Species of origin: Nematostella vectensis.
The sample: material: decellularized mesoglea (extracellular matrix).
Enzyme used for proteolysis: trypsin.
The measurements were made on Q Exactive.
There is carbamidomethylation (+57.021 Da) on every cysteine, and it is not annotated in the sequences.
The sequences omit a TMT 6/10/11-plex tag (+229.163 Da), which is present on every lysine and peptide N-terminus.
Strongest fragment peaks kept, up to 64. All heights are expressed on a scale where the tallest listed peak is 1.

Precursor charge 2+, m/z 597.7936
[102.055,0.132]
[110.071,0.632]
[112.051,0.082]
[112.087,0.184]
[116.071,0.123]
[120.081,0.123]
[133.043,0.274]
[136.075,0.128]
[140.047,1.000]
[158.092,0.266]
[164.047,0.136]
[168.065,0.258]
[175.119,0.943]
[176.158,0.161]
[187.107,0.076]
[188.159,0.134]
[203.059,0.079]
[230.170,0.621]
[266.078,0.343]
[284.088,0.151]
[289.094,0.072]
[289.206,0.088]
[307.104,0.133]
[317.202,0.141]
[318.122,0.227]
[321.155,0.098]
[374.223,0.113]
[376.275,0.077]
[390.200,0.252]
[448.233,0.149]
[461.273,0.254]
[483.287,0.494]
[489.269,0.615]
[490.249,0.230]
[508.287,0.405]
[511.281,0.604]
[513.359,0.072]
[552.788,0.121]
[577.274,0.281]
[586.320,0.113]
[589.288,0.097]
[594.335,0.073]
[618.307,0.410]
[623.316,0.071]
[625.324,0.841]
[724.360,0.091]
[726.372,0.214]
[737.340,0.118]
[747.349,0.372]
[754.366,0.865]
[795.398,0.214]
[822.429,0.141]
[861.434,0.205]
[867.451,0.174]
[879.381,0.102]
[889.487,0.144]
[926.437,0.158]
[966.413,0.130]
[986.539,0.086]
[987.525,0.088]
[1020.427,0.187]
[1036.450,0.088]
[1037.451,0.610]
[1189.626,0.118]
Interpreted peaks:
102.055: E immonium
112.087: R-NH3 immonium
133.043: C(cam) immonium
158.092: y1-NH3
175.119: y1
230.170: whole tag
289.206: a1
317.202: b1
318.122: y2-NH3
448.233: y3
577.274: y4
618.307: b3
747.349: b4
Proposed peptide: SWDEICR
Confidence in the match: probable, 85%
Other contenders: none close
Modifications: only the fixed ones
Elemental formula: C48[13C]4H80N13[15N]O16S
Calculated monoisotopic mass: 1193.5702 Da
Bonds covered: 4 of 6
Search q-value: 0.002
Precursor neutral mass: 1193.573 Da
Residues the ladder does not order: W2-D3, I5-C6